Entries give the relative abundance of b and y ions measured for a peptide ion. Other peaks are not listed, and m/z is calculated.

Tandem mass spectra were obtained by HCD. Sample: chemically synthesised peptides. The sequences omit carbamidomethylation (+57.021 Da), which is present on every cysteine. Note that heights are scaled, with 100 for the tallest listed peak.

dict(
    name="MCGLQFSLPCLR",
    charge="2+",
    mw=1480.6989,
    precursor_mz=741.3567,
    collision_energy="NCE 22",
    MZ=[175.119,288.203,292.078,349.100,448.234,462.184,545.286,590.242,658.370,675.836,737.311,745.403,824.343,892.471,937.427,1020.530,1133.614,1190.635,1307.594],
    rel_int=[6,4,26,17,2,28,100,25,19,18,23,48,8,57,31,47,6,35,5],
    annotation=["y1","y2","b2","b3","y3","b4","y4","b5","y5","y11²⁺","b6","y6","b7","y7","b8","y8","y9","y10","b11"]
)

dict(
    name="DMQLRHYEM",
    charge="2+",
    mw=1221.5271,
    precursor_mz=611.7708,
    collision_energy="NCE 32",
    MZ=[150.058,247.075,279.101,375.133,391.192,424.708,442.164,472.724,488.217,488.737,537.245,554.257,579.223,644.318,735.324,781.377,848.408,944.441,976.467,1073.483],
    rel_int=[14,12,7,16,42,2,4,36,2,10,78,16,9,50,29,100,47,23,49,7],
    annotation=["y1","b2","y2","b3","b6²⁺","y6²⁺","y3","b7²⁺","b4","y7²⁺","b8²⁺","y8²⁺","y4","b5","y5","b6","y6","b7","y7","b8"]
)

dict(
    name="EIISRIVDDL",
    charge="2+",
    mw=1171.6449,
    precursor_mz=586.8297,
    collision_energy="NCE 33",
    MZ=[132.102,243.134,247.129,599.351,712.435,730.409,811.504,817.441,926.531,930.525,1041.557],
    rel_int=[20,12,19,13,16,13,16,62,16,100,16],
    annotation=["y1","b2","y2","b5","b6","y6","b7","y7","b8","y8","b9"]
)